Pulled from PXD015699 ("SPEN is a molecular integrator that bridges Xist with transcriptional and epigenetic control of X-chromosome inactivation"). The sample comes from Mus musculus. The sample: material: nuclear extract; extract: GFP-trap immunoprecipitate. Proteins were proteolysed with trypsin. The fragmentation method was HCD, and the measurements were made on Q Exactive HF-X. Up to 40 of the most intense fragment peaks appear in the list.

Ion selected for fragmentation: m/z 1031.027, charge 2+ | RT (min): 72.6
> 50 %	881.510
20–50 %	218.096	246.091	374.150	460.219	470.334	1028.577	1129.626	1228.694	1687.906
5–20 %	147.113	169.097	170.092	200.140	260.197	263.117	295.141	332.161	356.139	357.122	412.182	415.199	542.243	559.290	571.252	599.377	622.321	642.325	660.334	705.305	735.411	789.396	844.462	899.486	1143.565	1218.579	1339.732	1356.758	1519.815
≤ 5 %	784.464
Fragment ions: {"y1": 147.113, "int PA": 169.097, "a2": 218.096, "b2": 246.091, "y2": 260.197, "int PAY": 332.161, "b3-H2O": 356.139, "b3-NH3": 357.122, "b3": 374.150, "int PGQE": 412.182, "int QPAY": 460.219, "y4": 470.334, "b5": 542.243, "int PAYQV": 559.290, "y5": 599.377, "int PGQEPI": 622.321, "int PAYQVT": 660.334, "b6": 705.305, "y7": 784.464, "y15(2+)": 844.462, "y8": 881.510, "y16-H2O(2+)": 899.486, "y9": 1028.577, "y10": 1129.626, "y11": 1228.694, "y12-NH3": 1339.732, "y12": 1356.758, "y13": 1519.815, "y15": 1687.906}
Candidates:
#1 NMQPAYQVTFPGQEPILK (confident)
Calculated mass: 2060.0401 Da | Intensity explained: 87% | Cleavages seen: 13 of 17 | Protein's organism: Mus musculus | Order taken from the database: N1-M2, P4-A5, G12-Q13, P15-I16